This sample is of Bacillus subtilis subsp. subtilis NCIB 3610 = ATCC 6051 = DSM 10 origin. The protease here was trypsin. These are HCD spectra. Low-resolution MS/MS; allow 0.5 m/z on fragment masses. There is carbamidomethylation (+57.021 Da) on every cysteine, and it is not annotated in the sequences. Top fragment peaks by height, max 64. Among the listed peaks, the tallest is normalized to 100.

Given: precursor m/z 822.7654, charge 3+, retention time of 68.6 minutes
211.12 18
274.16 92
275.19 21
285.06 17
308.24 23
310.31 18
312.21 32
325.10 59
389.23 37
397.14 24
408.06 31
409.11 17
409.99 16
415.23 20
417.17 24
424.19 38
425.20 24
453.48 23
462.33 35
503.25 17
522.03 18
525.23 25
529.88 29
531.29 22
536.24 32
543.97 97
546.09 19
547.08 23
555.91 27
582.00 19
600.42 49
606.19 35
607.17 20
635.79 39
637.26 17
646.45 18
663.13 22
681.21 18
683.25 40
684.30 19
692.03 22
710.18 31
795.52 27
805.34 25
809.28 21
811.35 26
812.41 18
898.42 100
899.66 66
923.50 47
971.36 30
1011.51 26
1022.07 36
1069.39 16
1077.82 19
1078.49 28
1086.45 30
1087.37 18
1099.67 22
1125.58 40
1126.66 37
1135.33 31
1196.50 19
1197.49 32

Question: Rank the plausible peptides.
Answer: NPIVTVGQNYLAANLSQFFDVR
How sure: confident, 99%

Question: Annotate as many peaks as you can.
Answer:
274.16	y2
389.23	y3
536.24	y4
683.25	y5
811.35	y6
898.42	y7
1011.51	y8
1125.58	y9
1196.50	y10
971.36	y17²⁺
1022.07	y18²⁺
325.10	b3
424.19	b4
525.23	b5
809.28	b8
923.50	b9
1086.45	b10
600.42	b11²⁺
635.79	b12²⁺
684.30	y5+i
1087.37	b10+i

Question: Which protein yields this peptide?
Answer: Polyketide synthase PksJ (pksJ, P40806), residues 4712 to 4733.

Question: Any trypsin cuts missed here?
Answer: Zero missed sites.